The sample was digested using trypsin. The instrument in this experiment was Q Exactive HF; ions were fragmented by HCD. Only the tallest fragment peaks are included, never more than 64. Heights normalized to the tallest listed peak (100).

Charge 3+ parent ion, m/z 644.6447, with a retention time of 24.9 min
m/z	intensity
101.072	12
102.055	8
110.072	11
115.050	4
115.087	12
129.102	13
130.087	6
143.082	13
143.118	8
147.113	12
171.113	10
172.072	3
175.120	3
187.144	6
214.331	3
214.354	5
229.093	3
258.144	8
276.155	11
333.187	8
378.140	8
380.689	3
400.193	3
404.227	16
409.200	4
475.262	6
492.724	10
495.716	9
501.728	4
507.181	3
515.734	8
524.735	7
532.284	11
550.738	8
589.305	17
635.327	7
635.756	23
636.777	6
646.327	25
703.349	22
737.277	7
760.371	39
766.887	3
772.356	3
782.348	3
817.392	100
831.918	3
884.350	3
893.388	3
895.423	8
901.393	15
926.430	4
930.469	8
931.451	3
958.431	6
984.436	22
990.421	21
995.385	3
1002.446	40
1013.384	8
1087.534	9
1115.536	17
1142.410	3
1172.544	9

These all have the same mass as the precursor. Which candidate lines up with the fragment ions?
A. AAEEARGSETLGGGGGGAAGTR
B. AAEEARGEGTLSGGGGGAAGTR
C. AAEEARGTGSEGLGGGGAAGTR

Chosen: A (AAEEARGSETLGGGGGGAAGTR).

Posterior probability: 0.99
Marked peaks: {"E immonium": 102.055, "int GG": 115.050, "a2": 115.087, "b2": 143.082, "int LG-CO": 143.118, "int LG": 171.113, "int GGG": 172.072, "y1": 175.120, "int GGGG": 229.093, "y3": 333.187, "y10^2+": 380.689, "y11-H2O^2+": 400.193, "y4": 404.227, "y11^2+": 409.200, "y5": 475.262, "b10-H2O^2+": 492.724, "b10^2+": 501.728, "y6": 532.284, "y7": 589.305, "y8": 646.327, "y9": 703.349, "y10": 760.371, "b8": 772.356, "y11": 817.392, "y20^2+": 895.423, "b9": 901.393, "y12": 930.469, "b10-H2O": 984.436, "b10": 1002.446, "a11": 1087.534, "b11": 1115.536, "b12": 1172.544}